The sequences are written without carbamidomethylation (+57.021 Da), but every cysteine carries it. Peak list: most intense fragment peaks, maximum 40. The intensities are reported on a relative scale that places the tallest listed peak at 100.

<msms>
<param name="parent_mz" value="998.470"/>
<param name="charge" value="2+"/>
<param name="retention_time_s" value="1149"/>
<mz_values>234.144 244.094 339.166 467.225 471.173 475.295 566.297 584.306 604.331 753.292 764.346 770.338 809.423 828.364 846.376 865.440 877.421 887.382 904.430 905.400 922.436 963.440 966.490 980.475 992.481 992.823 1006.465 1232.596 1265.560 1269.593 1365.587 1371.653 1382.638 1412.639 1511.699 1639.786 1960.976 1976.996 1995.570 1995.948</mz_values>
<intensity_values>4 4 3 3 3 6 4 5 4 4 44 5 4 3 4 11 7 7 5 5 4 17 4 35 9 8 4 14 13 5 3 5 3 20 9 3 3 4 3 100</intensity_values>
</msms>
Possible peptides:
#1 ENIQVFGW[Oxidation]EIPEEDFK (0.75)
Peak identities:
764.346  y6+
1412.639  y11+
1232.596  b10+
1265.560  y10+
1511.699  y12+
877.421  y7+
584.306  b5+
1006.465  y8+
566.297  b5-H2O+
244.094  b2+
339.166  b3-H2O+
1639.786  y13+
467.225  b4-H2O+
471.173  internal PEED

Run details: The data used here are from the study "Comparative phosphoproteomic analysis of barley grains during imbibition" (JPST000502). Sample details: organism: Hordeum vulgare; strain: Golden Promise; material: embryo; extract: phosphopeptide enrichment (HAMMOC, titania). Proteins were subjected to digestion with trypsin. Spectra were acquired on TripleTOF 5600.